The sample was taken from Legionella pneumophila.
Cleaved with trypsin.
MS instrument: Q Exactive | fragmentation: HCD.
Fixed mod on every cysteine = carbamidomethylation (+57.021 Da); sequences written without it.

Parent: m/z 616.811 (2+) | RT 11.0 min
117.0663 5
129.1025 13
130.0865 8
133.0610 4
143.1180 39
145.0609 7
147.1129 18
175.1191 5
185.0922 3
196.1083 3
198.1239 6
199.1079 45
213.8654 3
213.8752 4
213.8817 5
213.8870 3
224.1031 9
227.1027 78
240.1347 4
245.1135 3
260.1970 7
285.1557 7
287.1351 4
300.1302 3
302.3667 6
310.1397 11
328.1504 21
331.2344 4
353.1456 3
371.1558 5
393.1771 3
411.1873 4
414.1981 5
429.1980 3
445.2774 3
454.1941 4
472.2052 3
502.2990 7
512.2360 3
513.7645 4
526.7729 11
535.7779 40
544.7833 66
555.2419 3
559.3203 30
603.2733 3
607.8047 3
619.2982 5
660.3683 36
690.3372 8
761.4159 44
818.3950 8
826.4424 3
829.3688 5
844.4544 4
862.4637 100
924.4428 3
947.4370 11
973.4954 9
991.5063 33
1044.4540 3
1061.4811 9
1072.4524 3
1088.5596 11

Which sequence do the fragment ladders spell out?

The precursor sits at m/z 616.811 with charge 2+, so the neutral mass is 1231.607 Da.

Take water plus a proton (19.018) as the start and read the y series from the C-terminus:
y1 147.1129: +128.0951 = K
y2 260.1970: +113.0841 = L/I
y3 331.2344: +71.0374 = A
y4 445.2774: +114.0430 = N
y5 502.2990: +57.0216 = G
y6 559.3203: +57.0213 = G
y7 660.3683: +101.0480 = T
y8 761.4159: +101.0476 = T
y9 862.4637: +101.0478 = T
y10 991.5063: +129.0426 = E
y11 1088.5596: +97.0533 = P
Beyond the last y ion, up to the whole peptide (MH+): 144.06 = possibly G + S (order not shown)

The b series is read from the N-terminus and starts from a proton (1.007):
b2 145.0609: +144.0536 = possibly G + S (order not shown)
b4 371.1558: +226.0949 = possibly E + P (order not shown)
b5 472.2052: +101.0494 = T

Sequence with mass gaps: [144.0536]PETTTGGNALK. Mass does not tell L from I, so L stands for either.

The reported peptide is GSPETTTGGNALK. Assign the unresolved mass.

- GS: calculated 144.053, observed 144.0536
Peptide mass: 1231.604 Da (calculated).

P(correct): 0.99
Interpreted peaks: 117.0663: a2 | 129.1025: y1-18 | 130.0865: y1-17 | 145.0609: b2 | 147.1129: y1 | 185.0922: int SP | 199.1079: int PE-28 | 224.1031: b3-18 | 227.1027: int PE | 260.1970: y2 | 300.1302: int GGNA | 310.1397: int PET-18 | 328.1504: int PET | 331.2344: y3 | 353.1456: b4-18 | 371.1558: b4 | 429.1980: int PETT | 445.2774: y4 | 454.1941: b5-18 | 472.2052: b5 | 502.2990: y5 | 535.7779: y11-18(2+) | 544.7833: y11(2+) | 555.2419: b6-18 | 559.3203: y6 | 607.8047: prec-18(2+) | 660.3683: y7 | 761.4159: y8 | 844.4544: y9-18 | 862.4637: y9 | 973.4954: y10-18 | 991.5063: y10 | 1088.5596: y11